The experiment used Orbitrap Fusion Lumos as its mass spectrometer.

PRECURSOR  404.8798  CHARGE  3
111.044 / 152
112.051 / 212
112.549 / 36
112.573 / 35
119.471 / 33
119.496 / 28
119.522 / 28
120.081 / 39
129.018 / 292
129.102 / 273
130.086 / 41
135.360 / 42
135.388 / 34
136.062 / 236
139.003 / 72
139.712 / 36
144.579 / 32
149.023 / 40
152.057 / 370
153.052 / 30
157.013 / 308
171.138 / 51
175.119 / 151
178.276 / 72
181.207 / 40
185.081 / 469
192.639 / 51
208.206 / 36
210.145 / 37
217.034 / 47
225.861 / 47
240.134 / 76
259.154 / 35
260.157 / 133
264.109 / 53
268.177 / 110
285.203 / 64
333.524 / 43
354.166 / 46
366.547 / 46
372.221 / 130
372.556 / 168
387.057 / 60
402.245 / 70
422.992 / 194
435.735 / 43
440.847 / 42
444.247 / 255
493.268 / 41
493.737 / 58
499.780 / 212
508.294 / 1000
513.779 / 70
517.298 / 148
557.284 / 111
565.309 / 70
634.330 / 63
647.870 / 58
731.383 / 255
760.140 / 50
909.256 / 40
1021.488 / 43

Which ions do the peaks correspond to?
508.294 = y8-H3PO4++, 444.247 = y7-H3PO4++, 731.383 = y6-H3PO4, 372.556 = precursor-H3PO4+++ iso1, 175.119 = y1, 372.221 = precursor-H3PO4+++, 557.284 = y8++, 565.309 = y4, 402.245 = y3, 634.330 = y5-H3PO4, 192.639 = b3++, 1021.488 = b8-NH3

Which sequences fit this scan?
VKRPS[+79.9663]YNIR
Probability correct: 0.99